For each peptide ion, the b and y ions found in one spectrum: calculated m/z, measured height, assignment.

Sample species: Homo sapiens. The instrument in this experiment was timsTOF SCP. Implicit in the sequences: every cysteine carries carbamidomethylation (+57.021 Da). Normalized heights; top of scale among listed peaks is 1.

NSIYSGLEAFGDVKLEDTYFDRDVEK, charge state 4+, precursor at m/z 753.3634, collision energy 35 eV
315.166/1.00 [b3]
586.783/0.92 [y9²⁺]
1074.018/0.89 [y18²⁺]
964.965/0.86 [y16²⁺]
490.251/0.71 [y4]
936.455/0.71 [y15²⁺]
1267.108/0.70 [y22²⁺]
878.941/0.50 [y14²⁺]
864.410/0.49 [b8]
478.230/0.42 [b4]
1038.500/0.42 [y17²⁺]
970.468/0.31 [b18²⁺]

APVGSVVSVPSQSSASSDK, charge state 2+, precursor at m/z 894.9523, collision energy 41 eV
436.204/1.00 [y4]
412.219/0.87 [b5]
610.356/0.86 [b7]
511.287/0.83 [b6]
1179.549/0.63 [y12]
325.187/0.61 [b4]
796.456/0.61 [b9]
993.448/0.60 [y10]
594.273/0.52 [y6]
1092.517/0.50 [y11]
1521.739/0.44 [y16]
896.396/0.37 [y9]
1278.617/0.20 [y13]

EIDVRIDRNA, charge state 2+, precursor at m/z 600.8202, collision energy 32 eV
358.161/1.00 [b3]
997.543/0.93 [b8]
841.441/0.90 [b7]
243.134/0.82 [b2]
360.199/0.72 [y3]
475.226/0.69 [y4]
726.414/0.67 [b6]
588.310/0.63 [y5]
613.330/0.55 [b5]

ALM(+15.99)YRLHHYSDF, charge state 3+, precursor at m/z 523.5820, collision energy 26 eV
749.351/1.00 [y11²⁺]
644.816/0.91 [b10²⁺]
537.759/0.84 [y8²⁺]
692.809/0.81 [y10²⁺]
619.291/0.70 [y9²⁺]
651.328/0.62 [b5]
668.267/0.61 [y5]
702.330/0.56 [b11²⁺]
368.145/0.34 [y3]
601.300/0.30 [b9²⁺]
901.471/0.29 [b7]
918.410/0.19 [y7]
1074.512/0.05 [y8]

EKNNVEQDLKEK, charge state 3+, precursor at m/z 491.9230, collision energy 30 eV
258.145/1.00 [b2]
632.361/0.84 [y5]
714.342/0.80 [b6]
585.299/0.72 [b5]
357.674/0.66 [b6²⁺]
421.704/0.61 [b7²⁺]
293.153/0.58 [b5²⁺]
316.684/0.57 [y5²⁺]
842.400/0.56 [b7]
760.420/0.55 [y6]
664.328/0.51 [b11²⁺]
608.812/0.47 [y10²⁺]
599.807/0.46 [b10²⁺]
276.155/0.44 [y2]

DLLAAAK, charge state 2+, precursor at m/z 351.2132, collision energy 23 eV
473.308/1.00 [y5]
229.118/0.92 [b2]
360.224/0.73 [y4]
342.202/0.67 [b3]
218.150/0.57 [y2]
289.187/0.56 [y3]
586.392/0.49 [y6]

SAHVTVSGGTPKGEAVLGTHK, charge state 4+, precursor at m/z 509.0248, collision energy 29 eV
442.241/1.00 [y4]
296.135/0.93 [b3]
395.204/0.85 [b4]
595.320/0.71 [b6]
555.325/0.63 [y5]
520.298/0.53 [y10²⁺]
911.495/0.47 [y9]
590.309/0.44 [b13²⁺]
363.219/0.43 [y7²⁺]
370.190/0.43 [b8²⁺]
690.349/0.41 [b15²⁺]
682.352/0.41 [b7]
897.442/0.41 [b10]
496.251/0.40 [b5]
769.420/0.38 [y16²⁺]
385.219/0.35 [y3]
654.393/0.35 [y6]
248.629/0.34 [b5²⁺]
654.831/0.34 [b14²⁺]
676.370/0.33 [y14²⁺]
719.886/0.32 [y15²⁺]
284.172/0.31 [y2]
796.395/0.31 [b9]
568.825/0.30 [y11²⁺]
739.373/0.28 [b8]
647.859/0.24 [y13²⁺]
854.473/0.24 [y8]
1136.642/0.18 [y11]
725.430/0.08 [y7]
278.166/0.03 [y5²⁺]

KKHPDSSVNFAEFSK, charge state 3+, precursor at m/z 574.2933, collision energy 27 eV
664.312/1.00 [y12²⁺]
581.293/0.76 [y5]
879.468/0.76 [b8]
606.336/0.72 [b5]
497.259/0.56 [b9²⁺]
510.256/0.53 [y4]
440.238/0.52 [b8²⁺]
570.793/0.46 [b10²⁺]
780.400/0.46 [b7]
842.404/0.44 [y7]
796.889/0.41 [y14²⁺]
246.158/0.39 [b4²⁺]
1115.537/0.36 [y10]
421.706/0.35 [y7²⁺]
787.884/0.34 [b14²⁺]
390.704/0.33 [b7²⁺]
234.145/0.32 [y2]
732.841/0.32 [y13²⁺]
606.312/0.31 [b11²⁺]
394.256/0.29 [b3]
381.213/0.26 [y3]
941.473/0.25 [y8]
993.511/0.24 [b9]
471.240/0.13 [y8²⁺]
670.833/0.10 [b12²⁺]
728.361/0.07 [y6]
744.367/0.03 [b13²⁺]

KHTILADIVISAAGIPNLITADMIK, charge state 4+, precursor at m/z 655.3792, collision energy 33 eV
695.906/1.00 [b14²⁺]
552.842/0.87 [b10²⁺]
678.349/0.76 [y6]
596.358/0.73 [b11²⁺]
506.264/0.70 [y4]
558.310/0.63 [y10²⁺]
446.766/0.58 [b8²⁺]
1018.560/0.53 [y9]
391.237/0.49 [y3]
892.525/0.47 [b8]
1115.613/0.44 [y10]
752.448/0.40 [b15²⁺]
297.192/0.40 [b5²⁺]
577.301/0.39 [y5]
496.300/0.37 [b9²⁺]
667.396/0.34 [b13²⁺]
991.594/0.34 [b9]
779.441/0.33 [b7]
791.433/0.26 [y7]
904.517/0.26 [y8]
631.877/0.17 [b12²⁺]

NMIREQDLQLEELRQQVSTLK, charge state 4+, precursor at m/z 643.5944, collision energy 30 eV
665.870/1.00 [y11²⁺]
675.404/0.83 [y6]
564.777/0.77 [b9²⁺]
1000.488/0.75 [b8]
386.692/0.72 [b6²⁺]
480.285/0.69 [y8²⁺]
500.748/0.69 [b8²⁺]
444.206/0.65 [b7²⁺]
246.091/0.60 [b2]
722.412/0.60 [y12²⁺]
448.277/0.59 [y4]
536.827/0.59 [y9²⁺]
515.276/0.50 [b4]
601.349/0.49 [y10²⁺]
260.197/0.45 [y2]
842.983/0.40 [y14²⁺]
887.404/0.39 [b7]
786.441/0.36 [y13²⁺]
644.318/0.36 [b5]
547.345/0.20 [y5]
361.245/0.18 [y3]

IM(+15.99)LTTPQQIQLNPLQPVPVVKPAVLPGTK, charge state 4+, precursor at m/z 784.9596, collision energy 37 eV
305.182/1.00 [y3]
603.384/0.92 [y12²⁺]
1048.135/0.73 [y20²⁺]
701.445/0.57 [y14²⁺]
870.543/0.50 [y17²⁺]
801.417/0.47 [b7]
576.306/0.41 [b5]
927.564/0.39 [y18²⁺]
782.477/0.37 [y8]
929.476/0.35 [b8]
475.258/0.20 [b4]